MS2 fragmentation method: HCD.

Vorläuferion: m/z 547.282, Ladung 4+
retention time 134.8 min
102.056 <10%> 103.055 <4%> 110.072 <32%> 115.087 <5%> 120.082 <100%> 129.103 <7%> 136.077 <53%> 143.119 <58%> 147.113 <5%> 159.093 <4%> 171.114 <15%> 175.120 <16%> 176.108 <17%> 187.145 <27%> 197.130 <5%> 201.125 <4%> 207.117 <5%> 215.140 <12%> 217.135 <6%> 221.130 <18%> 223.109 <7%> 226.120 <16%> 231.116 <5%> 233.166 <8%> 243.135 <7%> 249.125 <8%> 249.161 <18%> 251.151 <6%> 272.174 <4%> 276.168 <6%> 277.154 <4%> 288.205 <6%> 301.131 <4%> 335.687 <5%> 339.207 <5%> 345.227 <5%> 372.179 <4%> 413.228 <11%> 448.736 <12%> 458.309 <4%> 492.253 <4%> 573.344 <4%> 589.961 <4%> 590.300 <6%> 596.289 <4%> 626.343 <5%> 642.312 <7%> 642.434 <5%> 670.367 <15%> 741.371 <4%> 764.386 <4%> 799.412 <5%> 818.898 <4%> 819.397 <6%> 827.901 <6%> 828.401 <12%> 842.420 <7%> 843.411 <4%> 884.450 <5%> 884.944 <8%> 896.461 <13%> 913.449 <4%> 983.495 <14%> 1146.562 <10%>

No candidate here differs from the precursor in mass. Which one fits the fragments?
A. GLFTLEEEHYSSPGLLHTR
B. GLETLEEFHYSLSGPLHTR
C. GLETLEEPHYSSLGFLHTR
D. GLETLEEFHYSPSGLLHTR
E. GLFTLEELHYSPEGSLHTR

It is E, GLFTLEELHYSPEGSLHTR. Count the b and y ions that match: 9 for A, 6 for B, 6 for C, 6 for D and 18 for E.

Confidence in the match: 0.99
Fragment ions: y(1) +R at 175.120, y(2) +T at 276.168, y(3) +H at 413.228, y(3)++ at 207.117, y(4)+++ +L at 176.108, y(6) +GS at 670.367, y(6)++ at 335.687, y(7) +E at 799.412, y(8) +P at 896.461, y(8)++ at 448.736, y(9) +S at 983.495, y(9)++ at 492.253, y(10) +Y at 1146.562, y(11)++ +H at 642.312, y(14)++ +EEL at 827.901, y(15)++ +L at 884.450, y(15)+++ at 589.961, b(2) +GL at 171.114, y(14)-H2O++ at 818.898, a(2) at 143.119, TL-CO internal at 187.145, TL-H2O internal at 197.130, SL internal at 201.125, TL internal at 215.140, FT-CO internal at 221.130, FT-H2O internal at 231.116, LE internal at 243.135, FT internal at 249.125, LH internal at 251.151, HY internal at 301.131, LEE internal at 372.179, Imm-E at 102.056, Imm-H at 110.072, Imm-F at 120.082, Imm-Y at 136.077, y(15)+++ iso1 at 590.300, y(14)-H2O++ iso1 at 819.397, y(14)++ iso1 at 828.401, y(15)++ iso1 at 884.944